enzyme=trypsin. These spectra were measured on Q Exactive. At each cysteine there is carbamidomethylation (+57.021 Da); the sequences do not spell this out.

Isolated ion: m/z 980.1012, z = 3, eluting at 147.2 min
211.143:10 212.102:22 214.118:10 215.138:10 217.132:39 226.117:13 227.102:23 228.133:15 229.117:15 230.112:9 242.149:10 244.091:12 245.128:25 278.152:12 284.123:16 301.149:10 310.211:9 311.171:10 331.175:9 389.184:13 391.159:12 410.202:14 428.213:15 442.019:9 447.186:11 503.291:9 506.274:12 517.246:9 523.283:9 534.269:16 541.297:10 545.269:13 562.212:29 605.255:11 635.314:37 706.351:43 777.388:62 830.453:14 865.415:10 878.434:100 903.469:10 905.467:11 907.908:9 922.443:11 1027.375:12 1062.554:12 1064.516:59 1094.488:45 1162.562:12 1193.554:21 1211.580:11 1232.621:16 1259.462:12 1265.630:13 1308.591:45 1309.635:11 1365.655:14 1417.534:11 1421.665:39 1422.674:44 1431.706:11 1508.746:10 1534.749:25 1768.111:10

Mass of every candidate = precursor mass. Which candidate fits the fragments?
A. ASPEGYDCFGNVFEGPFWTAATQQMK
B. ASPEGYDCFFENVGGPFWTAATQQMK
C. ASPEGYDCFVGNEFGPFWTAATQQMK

Answer: B (ASPEGYDCFFENVGGPFWTAATQQMK).

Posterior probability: 99%
Matched peaks:
- int. GGP, 212.102
- int. NV, 214.118
- int. PF-28, 217.132
- int. PE, 227.102
- a3, 228.133
- int. TQ, 230.112
- int. EN, 244.091
- int. PF, 245.128
- y2, 278.152
- int. PEG, 284.123
- int. ATQ, 301.149
- int. VGGP, 311.171
- y3-17, 389.184
- int. FEN, 391.159
- int. PEGY, 447.186
- y4-17, 517.246
- y4, 534.269
- int. PEGYD, 562.212
- b6, 605.255
- y5, 635.314
- y6, 706.351
- y7, 777.388
- y8, 878.434
- b9, 1027.375
- y9, 1064.516
- y10, 1211.580
- y12, 1365.655
- b12, 1417.534
- y13, 1422.674